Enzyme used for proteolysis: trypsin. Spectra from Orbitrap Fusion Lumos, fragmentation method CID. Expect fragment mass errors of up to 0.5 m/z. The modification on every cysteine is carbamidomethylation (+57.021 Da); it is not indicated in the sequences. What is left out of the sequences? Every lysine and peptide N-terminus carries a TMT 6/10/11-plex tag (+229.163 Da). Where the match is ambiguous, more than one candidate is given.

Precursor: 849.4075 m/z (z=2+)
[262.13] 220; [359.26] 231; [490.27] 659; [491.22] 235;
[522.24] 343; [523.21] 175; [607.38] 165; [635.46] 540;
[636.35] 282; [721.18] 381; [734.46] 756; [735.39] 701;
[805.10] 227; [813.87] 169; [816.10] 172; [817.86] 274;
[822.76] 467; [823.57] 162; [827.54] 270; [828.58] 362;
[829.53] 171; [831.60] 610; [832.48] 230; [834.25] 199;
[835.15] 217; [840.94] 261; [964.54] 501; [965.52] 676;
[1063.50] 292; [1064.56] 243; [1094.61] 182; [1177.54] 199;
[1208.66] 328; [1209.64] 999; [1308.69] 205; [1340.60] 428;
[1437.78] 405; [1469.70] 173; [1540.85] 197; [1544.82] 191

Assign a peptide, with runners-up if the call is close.
EYIVDDEDVESR [confident]

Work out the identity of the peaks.
734.46 is b4+ or y6+, 490.27 is y4+, 635.46 is b3+, 964.54 is b6+ or y8+, 522.24 is b2+, 1208.66 is b8+, 1063.50 is y9+, 636.35 is b3+ 13C, 1064.56 is y9+ 13C, 491.22 is y4+ 13C, 359.26 is b1+, 262.13 is y2+, 607.38 is a3+

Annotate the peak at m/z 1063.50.
m/z 1063.50 corresponds to y9+, i.e. the last 9 residues (VDDEDVESR), charge 1+.